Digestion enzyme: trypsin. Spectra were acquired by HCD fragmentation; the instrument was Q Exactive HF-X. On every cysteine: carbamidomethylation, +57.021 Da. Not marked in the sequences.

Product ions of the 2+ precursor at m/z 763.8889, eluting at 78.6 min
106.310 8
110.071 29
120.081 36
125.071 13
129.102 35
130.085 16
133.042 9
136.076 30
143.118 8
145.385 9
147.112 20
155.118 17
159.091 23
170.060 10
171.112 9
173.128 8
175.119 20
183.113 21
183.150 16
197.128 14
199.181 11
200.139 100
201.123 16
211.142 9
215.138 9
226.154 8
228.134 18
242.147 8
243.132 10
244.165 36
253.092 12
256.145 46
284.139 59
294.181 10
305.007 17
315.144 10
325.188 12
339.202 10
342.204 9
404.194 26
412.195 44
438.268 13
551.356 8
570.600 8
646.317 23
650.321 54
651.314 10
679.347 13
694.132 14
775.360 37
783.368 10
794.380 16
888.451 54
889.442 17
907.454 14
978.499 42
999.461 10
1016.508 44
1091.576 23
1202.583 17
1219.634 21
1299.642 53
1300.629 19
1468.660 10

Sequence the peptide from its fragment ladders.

The precursor, m/z 763.8889 with charge state 2+, has neutral mass 1525.763 Da.

y ions read from the C-terminal end; the starting point is water plus a proton (19.018):
y1 147.112: +128.094 = K
y2 244.165: +97.053 = P
y3 404.194: +160.029 = C(+57.02)
y5 646.317: +242.123 = a gap, perhaps E + L/I, or K + N
y6 775.360: +129.043 = E
y7 888.451: +113.091 = L/I
y8 1016.508: +128.057 = Q
y9 1202.583: +186.075 = W
y10 1299.642: +97.059 = P
MH+ exceeds the last y ion by 227.13, corresponding to a gap, perhaps A + R, or L/I + N, or Q + V

b series read N-terminus first; origin at a proton (1.007):
b2 228.134: +227.127 = a gap, perhaps A + R, or L/I + N, or Q + V
b3 325.188: +97.054 = P

Putting the steps together: <227.127>PWQLE<242.123>CPK. This is not a full sequence. Each L may be isoleucine.

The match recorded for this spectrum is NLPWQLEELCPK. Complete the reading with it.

NL accounts for the 227.127 gap (calc. 227.127).
EL accounts for the 242.123 gap (calc. 242.127).
The whole peptide comes to 1525.760 Da, against 1525.763 measured.

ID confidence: 0.99
Peak identities:
ion	m/z
a2	200.139
y10^2+	650.321
y7	888.451
y10	1299.642
internal PWQ	412.195
y8	1016.508
y6	775.360
y2	244.165
y1-18	129.102
y3	404.194
immonium W	159.091
y5	646.317
y1	147.112
b2	228.134
y9	1202.583
y1-17	130.085
b3	325.188
internal PWQLEE	783.368
immonium C(cam)	133.042
y2-18	226.154